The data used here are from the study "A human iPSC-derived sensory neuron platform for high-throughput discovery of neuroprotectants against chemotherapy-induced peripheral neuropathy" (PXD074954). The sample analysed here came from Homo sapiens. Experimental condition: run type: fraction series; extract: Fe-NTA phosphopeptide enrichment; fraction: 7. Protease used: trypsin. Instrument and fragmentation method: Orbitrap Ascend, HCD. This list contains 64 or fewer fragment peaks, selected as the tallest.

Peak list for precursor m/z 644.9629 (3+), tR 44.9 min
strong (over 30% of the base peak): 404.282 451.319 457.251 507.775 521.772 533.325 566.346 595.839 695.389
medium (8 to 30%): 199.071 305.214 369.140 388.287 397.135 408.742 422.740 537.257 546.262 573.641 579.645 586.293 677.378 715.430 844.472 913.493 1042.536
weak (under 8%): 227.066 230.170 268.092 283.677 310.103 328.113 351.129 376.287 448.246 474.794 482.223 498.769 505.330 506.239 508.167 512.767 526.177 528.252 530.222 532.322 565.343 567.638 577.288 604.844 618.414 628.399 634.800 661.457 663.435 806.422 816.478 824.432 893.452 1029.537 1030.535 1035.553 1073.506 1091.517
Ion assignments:
| m/z | ion |
|---|---|
| 451.319 | y1 |
| 566.346 | y2 |
| 283.677 | y2²⁺ |
| 695.389 | y3 |
| 824.432 | y4 |
| 404.282 | b1 |
| 533.325 | b2 |
| 677.378 | y3-H2O |
| 806.422 | y4-H2O |
| 893.452 | y5-H3PO4 |
| 628.399 | b3-H2O |
| 715.430 | b4-H3PO4 |
| 844.472 | b5-H3PO4 |
| 376.287 | a1 |
| 505.330 | a2 |
| 618.414 | a3 |
| 305.214 | intact tag |
Peptide: [+304.2071]-VELS[+79.9663]ES[+79.9663]EEDK[+304.2071] (very high, 99%)
Elemental formula: C63[13C]14H129N13[15N]4O35P2
Precursor mass error: +0.3 ppm
Share of listed intensity explained: 45%
Protein's organism: Homo sapiens
Precursor neutral mass: 1931.867 Da